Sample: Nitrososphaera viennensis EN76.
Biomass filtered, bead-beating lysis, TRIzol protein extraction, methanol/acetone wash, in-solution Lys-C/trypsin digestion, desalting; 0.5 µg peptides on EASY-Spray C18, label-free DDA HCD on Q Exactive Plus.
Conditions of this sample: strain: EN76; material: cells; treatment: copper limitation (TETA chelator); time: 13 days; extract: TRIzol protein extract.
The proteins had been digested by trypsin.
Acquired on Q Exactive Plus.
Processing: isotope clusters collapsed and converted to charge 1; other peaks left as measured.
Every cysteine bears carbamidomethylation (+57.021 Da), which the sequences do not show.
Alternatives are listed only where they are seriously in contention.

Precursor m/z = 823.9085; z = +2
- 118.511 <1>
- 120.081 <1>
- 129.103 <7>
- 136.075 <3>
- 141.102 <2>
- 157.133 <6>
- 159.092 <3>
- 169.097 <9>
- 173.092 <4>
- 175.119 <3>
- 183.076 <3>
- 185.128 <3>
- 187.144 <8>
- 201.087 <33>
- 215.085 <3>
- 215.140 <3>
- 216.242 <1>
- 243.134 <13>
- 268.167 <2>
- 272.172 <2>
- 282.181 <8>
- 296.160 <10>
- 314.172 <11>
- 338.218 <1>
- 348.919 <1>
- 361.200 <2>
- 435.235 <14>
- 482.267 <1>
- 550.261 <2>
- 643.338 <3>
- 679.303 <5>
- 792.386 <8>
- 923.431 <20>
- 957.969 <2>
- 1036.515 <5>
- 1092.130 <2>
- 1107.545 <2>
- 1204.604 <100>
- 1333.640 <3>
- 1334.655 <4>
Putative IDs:
* EALEPALMLEDYPR (very high, 99%)
Modifications: none; Error: +0.2 ppm; Explained intensity: 88%; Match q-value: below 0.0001; Neutral mass: 1645.802 Da; Residues the ladder does not order: E1-A2
Marked peaks:
| m/z | ion |
|---|---|
| 175.12 | y1 |
| 272.17 | y2 |
| 435.24 | y3 |
| 550.26 | y4 |
| 679.30 | y5 |
| 792.39 | y6 |
| 923.43 | y7 |
| 1036.52 | y8 |
| 1107.55 | y9 |
| 1204.60 | y10 |
| 1333.64 | y11 |
| 201.09 | b2 |
| 314.17 | b3 |
| 183.08 | b2-H2O |
| 296.16 | b3-H2O |
| 173.09 | a2 |
| 141.10 | internal PA-CO |
| 157.13 | internal AL-CO |
| 169.10 | internal PA |
| 185.13 | internal AL |
| 215.14 | internal LE-CO |
| 243.13 | internal LE |
| 282.18 | internal PAL |
| 136.08 | imm Y |
| 1334.66 | y11 13C |